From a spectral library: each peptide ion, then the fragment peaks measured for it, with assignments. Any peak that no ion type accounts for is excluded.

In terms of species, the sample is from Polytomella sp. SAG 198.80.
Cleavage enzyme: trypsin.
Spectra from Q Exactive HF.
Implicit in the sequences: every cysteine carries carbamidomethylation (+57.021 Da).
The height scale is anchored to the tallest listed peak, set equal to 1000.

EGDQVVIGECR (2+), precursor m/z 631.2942
(175.119; 39) "y1"
(200.139; 17) "int QV-CO"
(228.134; 19) "int QV"
(244.093; 35) "int DQ"
(284.088; 57) "b3-H2O"
(301.114; 64) "int GDQ"
(318.122; 28) "y2-NH3"
(335.149; 84) "y2"
(343.163; 12) "int DQV"
(412.145; 102) "b4-H2O"
(430.157; 37) "b4"
(464.196; 18) "y3"
(472.243; 30) "y8-NH3++"
(501.230; 25) "a5"
(504.186; 26) "y4-NH3"
(511.212; 84) "b5-H2O"
(521.212; 333) "y4"
(529.228; 34) "b5"
(558.263; 23) "y10-NH3++"
(617.270; 22) "y5-NH3"
(634.295; 587) "y5"
(733.365; 1000) "y6"
(781.363; 31) "b8-NH3"
(832.432; 549) "y7"
(927.447; 43) "b9"
(943.469; 95) "y8-NH3"
(960.480; 83) "y8"
Chance of being right: 0.99

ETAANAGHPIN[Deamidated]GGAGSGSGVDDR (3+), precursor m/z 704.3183
(110.072; 12) "imm(H)"
(175.119; 28) "y1"
(203.103; 12) "a2"
(213.087; 24) "b2-H2O"
(284.124; 42) "b3-H2O"
(290.146; 83) "y2"
(302.135; 14) "b3"
(355.162; 28) "b4-H2O"
(380.167; 19) "int NAGH"
(405.173; 29) "y3"
(504.240; 24) "y4"
(540.246; 31) "b6-H2O"
(561.264; 57) "y5"
(648.300; 83) "y6"
(680.312; 38) "y15++"
(739.837; 60) "y16-H2O++"
(748.839; 29) "y16++"
(792.347; 198) "y8"
(849.368; 275) "y9"
(869.883; 111) "y19++"
(940.917; 99) "y21++"
(977.425; 78) "y11"
(1034.450; 450) "y12"
(1149.474; 444) "y13"
(1173.521; 86) "b13-H2O"
(1341.597; 100) "y15-H2O"
(1359.608; 1000) "y15"
Chance of being right: 0.99

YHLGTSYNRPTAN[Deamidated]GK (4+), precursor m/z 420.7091
(110.072; 149) "imm(H)"
(129.102; 212) "y1-H2O"
(130.087; 86) "y1-NH3"
(136.076; 594) "imm(Y)"
(147.113; 98) "y1"
(186.124; 95) "y2-H2O"
(187.108; 44) "y2-NH3"
(199.107; 17) "int PT"
(204.135; 489) "y2"
(223.108; 167) "int SY-CO"
(223.155; 55) "int HL-CO"
(251.105; 17) "int SY"
(251.150; 140) "int HL"
(271.151; 94) "int NR"
(273.134; 131) "a2"
(301.129; 973) "b2"
(308.169; 41) "int HLG"
(319.161; 126) "y3"
(385.172; 90) "int PTAN[Deamidated]"
(390.200; 114) "y4"
(396.201; 57) "b3-H2O"
(414.214; 562) "b3"
(429.726; 1000) "y8++"
(434.214; 170) "int YNR"
(469.249; 83) "int NRPT"
(471.235; 175) "b4"
(491.246; 114) "y5"
(502.747; 71) "y9-NH3++"
(511.258; 850) "y9++"
(554.272; 613) "b5-H2O"
(572.280; 125) "b5"
(588.297; 334) "y6"
(641.302; 295) "b6-H2O"
(659.315; 126) "b6"
Chance of being right: 0.99